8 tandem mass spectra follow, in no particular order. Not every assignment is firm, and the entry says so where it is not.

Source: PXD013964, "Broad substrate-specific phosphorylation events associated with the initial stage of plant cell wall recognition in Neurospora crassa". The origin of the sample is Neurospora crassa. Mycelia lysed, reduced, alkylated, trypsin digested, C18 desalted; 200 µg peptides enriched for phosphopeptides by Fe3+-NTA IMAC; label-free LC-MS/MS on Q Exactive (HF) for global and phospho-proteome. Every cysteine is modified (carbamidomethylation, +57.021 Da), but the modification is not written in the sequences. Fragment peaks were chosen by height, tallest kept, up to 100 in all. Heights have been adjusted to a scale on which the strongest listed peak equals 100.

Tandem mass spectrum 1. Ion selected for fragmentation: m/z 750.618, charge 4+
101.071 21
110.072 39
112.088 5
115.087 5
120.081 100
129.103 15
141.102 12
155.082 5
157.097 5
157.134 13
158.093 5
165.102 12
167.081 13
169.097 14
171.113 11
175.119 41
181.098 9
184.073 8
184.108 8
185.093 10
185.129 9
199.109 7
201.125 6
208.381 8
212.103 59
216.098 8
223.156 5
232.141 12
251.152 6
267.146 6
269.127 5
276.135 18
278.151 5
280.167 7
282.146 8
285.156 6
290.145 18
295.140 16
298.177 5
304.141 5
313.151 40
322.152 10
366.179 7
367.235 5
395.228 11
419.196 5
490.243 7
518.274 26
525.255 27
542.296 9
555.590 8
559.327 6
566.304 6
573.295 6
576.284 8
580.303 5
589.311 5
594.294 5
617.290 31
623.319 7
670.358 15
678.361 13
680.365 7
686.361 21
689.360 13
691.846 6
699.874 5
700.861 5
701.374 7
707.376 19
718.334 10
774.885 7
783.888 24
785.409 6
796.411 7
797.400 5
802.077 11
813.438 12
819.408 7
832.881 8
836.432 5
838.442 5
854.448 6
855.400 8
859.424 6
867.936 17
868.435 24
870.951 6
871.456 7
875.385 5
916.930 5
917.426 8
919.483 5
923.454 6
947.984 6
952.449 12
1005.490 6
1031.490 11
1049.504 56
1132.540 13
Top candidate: no reliable match

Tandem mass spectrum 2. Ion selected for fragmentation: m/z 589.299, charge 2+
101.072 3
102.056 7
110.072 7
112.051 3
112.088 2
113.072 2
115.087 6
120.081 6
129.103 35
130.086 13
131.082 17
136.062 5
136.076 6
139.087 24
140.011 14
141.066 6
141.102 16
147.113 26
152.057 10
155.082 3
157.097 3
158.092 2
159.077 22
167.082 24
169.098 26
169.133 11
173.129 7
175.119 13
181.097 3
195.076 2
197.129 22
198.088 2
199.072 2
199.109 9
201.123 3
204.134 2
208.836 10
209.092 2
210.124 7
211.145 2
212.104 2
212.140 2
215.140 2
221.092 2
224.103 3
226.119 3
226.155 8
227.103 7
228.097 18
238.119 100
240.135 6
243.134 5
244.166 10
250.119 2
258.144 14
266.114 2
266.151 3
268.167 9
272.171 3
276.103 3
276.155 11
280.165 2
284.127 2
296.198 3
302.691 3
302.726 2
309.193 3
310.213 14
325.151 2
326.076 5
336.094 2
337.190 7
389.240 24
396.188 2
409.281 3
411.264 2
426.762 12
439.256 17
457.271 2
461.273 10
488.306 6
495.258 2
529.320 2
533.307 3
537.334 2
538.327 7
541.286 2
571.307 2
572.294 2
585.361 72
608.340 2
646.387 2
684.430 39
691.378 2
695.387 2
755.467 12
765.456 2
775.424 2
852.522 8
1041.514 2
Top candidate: SAS[Phospho]PAVPVLEK
Certainty: 0.99
Explained peaks:
ion	m/z
y(5)	585.361
y(6)	684.430
y(1)-H2O	129.103
y(1)	147.113
y(3)	389.240
b(2)	159.077
b(3)-H3PO4	228.097
a(2)	131.082
internal-PVLE	439.256
internal-PVL	310.213
y(2)-H2O	258.144
y(1)-NH3	130.086
y(7)	755.467
y(8)^2+	426.762
y(2)	276.155
y(9)-H3PO4^2+	461.273
internal-PAV	268.167
y(8)	852.522
Imm-E	102.056
b(2)-H2O	141.066
y(4)	488.306
b(3)	326.076
internal-VPV	296.198
internal-VPVL	409.281
b(6)-H3PO4	495.258
b(5)-H3PO4	396.188
internal-AS[Phospho]P	336.094
b(4)-H3PO4	325.151
b(8)-H3PO4	691.378

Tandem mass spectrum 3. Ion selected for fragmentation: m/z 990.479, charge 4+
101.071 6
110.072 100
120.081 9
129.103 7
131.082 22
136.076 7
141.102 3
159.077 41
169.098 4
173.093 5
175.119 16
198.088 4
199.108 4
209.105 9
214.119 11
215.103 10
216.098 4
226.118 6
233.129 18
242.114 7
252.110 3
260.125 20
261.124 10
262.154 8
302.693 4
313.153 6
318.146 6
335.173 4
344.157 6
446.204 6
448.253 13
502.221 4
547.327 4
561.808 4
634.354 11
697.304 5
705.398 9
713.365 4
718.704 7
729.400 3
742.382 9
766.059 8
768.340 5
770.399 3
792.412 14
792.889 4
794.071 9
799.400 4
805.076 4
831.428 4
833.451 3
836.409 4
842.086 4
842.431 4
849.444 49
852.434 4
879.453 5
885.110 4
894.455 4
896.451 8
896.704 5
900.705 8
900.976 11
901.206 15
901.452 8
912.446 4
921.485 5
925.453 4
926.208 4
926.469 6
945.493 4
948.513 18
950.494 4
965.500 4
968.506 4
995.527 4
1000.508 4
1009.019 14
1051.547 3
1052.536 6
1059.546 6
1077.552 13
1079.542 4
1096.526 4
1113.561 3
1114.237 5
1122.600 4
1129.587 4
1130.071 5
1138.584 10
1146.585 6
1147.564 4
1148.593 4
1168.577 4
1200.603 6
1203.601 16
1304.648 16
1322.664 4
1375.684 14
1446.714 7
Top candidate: unassigned

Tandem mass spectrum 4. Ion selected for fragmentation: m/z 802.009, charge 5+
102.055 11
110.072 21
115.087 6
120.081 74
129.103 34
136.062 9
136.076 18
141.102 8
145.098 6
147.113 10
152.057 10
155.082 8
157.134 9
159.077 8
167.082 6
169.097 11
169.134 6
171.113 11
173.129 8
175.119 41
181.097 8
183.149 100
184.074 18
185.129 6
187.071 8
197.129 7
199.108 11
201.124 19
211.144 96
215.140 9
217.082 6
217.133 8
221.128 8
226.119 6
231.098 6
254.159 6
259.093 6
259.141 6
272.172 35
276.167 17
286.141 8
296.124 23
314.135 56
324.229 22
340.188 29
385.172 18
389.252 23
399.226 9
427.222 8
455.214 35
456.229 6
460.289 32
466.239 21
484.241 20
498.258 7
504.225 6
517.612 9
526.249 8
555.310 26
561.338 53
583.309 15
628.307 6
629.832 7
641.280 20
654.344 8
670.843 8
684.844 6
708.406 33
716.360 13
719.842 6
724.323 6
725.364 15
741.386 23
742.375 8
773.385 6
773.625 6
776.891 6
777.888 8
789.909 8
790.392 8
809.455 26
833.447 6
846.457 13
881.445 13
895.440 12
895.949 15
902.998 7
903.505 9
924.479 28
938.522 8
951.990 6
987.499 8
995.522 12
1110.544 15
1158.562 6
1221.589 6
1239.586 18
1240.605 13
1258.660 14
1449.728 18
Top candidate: LPLPIEEEVHTPGS[Phospho]PIIAPTDIGVPLEDADTFTALTR isolated at M+1
Certainty: 0.95
Other candidates: LPLPIEEEVHT[Phospho]PGSPIIAPTDIGVPLEDADTFTALTR isolated at M+1 (confidence 0.05)
Explained peaks for the first candidate:
ion	m/z
a(2)	183.149
b(2)	211.144
Imm-F	120.081
internal-PTD	314.135
y(5)	561.338
y(1)	175.119
internal-PLED	455.214
y(6)	708.406
y(4)	460.289
internal-PIE	340.188
y(8)	924.479
y(7)	809.455
y(3)	389.252
internal-PTD-H2O	296.124
b(14)-H3PO4^2+	741.386
b(3)	324.229
Imm-H	110.072
internal-PLEDAD	641.280
internal-PTDIG	484.241
internal-APTD	385.172
y(13)	1449.728
y(11)	1239.586
y(2)	276.167
internal-PTDIGV	583.309
b(16)^2+ isotope	895.949
y(13)^2+	725.364
y(10)	1110.544
b(11)	1258.660
y(13)-H2O^2+	716.360
b(16)-H3PO4^2+	846.457
y(11) isotope	1240.605
y(9)	995.522
b(16)^2+	895.440
internal-AP	169.097
Imm-E	102.055
internal-IG	171.113
internal-TP	199.108
b(17)-H3PO4^2+ isotope	903.505
internal-LT	215.140
internal-IA-CO	157.134
internal-AP-CO	141.102
internal-PTDI	427.222
b(15)-H3PO4^2+	789.909
internal-DIG	286.141
b(18)-H3PO4^2+	938.522
internal-PG	155.082
b(18)^2+	987.499
internal-PLEDA	526.249
internal-DA-CO	159.077
internal-TP-H2O	181.097
internal-DA	187.071
b(11)^2+	629.832
internal-VP	197.129
b(17)-H3PO4^2+	902.998
y(9)^2+	498.258
b(17)^2+	951.990
internal-VP-CO	169.134
y(11)-H2O	1221.589
internal-EE-CO	231.098
internal-TD	217.082
internal-IA	185.129
internal-EE	259.093
y(2)-NH3	259.141

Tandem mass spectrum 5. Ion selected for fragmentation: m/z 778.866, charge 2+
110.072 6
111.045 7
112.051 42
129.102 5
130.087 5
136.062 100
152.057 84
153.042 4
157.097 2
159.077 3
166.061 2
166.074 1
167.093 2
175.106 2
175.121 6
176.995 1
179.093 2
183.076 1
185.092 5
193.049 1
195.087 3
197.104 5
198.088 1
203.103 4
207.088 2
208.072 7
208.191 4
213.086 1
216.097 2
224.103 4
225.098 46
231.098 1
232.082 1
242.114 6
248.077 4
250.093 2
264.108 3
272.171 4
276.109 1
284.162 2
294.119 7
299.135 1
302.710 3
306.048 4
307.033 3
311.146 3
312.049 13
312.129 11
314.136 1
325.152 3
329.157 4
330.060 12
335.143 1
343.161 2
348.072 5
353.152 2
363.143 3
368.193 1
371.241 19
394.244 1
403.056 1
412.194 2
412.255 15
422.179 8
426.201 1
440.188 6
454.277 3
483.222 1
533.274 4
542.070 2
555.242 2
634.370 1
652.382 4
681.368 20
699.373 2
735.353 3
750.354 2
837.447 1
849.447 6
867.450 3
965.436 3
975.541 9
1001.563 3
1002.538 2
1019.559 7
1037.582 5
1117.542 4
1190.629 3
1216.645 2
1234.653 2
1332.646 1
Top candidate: SHSQPAAQPTT[Phospho]PVR
Certainty: 0.85
Other candidates: SHSQPAAQPT[Phospho]TPVR (confidence 0.10)
Explained peaks for the first candidate:
ion	m/z
b(2)	225.098
y(3)	371.241
b(3)	312.129
b(4)-H2O	422.179
b(3)-H2O	294.119
y(10)-H3PO4	1019.559
y(1)	175.121
Imm-H	110.072
b(4)	440.188
a(2)	197.104
y(6)-H3PO4	652.382
y(10)	1117.542
y(13)^2+	735.353
y(4)-H3PO4	454.277
a(4)	412.194
internal-HSQ	353.152
y(12)-H3PO4	1234.653
b(2)-H2O	207.088
y(6)	750.354
internal-HSQ-H2O	335.143
y(12)	1332.646
internal-QPAA	368.193

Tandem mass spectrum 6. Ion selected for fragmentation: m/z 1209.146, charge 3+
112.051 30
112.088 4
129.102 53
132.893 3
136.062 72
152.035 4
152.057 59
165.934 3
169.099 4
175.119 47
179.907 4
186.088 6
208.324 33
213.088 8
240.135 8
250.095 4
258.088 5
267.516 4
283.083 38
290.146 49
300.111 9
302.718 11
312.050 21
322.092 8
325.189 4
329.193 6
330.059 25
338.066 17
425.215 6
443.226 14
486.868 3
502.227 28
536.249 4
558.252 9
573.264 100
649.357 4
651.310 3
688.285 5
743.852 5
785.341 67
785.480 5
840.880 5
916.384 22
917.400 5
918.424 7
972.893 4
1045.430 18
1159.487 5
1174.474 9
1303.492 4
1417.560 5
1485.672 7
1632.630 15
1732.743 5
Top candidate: unidentified

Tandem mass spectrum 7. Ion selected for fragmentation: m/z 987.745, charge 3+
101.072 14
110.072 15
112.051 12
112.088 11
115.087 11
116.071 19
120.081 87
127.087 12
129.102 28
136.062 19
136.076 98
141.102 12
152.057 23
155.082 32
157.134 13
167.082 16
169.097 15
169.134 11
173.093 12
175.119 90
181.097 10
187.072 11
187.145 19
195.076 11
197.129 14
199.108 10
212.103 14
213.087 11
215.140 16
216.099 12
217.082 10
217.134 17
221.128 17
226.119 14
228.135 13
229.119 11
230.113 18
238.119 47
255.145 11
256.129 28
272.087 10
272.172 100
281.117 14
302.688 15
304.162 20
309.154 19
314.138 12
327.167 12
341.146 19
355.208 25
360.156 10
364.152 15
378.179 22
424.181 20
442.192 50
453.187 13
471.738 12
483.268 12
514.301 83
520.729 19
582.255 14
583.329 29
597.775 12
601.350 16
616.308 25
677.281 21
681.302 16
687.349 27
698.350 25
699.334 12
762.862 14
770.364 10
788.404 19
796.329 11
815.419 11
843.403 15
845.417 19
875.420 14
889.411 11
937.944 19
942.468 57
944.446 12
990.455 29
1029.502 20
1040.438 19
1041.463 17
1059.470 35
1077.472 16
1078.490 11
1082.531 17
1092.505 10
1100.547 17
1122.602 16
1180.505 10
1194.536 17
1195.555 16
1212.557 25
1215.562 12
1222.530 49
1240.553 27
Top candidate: no confident match

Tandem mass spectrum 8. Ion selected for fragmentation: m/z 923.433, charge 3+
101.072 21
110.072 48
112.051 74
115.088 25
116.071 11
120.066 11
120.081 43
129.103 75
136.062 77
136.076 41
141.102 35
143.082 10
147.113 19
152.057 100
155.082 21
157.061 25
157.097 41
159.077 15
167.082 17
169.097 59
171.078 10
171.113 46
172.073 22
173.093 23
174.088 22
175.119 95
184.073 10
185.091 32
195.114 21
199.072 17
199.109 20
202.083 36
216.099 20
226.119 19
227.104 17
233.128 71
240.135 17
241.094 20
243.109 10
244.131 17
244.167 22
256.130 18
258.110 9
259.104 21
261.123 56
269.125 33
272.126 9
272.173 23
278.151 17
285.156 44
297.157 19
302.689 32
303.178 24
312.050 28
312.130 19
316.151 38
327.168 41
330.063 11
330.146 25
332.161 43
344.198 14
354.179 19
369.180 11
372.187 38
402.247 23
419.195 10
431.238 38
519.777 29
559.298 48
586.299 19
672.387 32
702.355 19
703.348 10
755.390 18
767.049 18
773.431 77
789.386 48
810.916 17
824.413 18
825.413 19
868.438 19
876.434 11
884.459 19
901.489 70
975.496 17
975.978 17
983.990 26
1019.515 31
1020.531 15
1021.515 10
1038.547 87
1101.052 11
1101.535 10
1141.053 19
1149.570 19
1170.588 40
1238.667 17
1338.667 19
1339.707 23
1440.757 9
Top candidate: no reliable match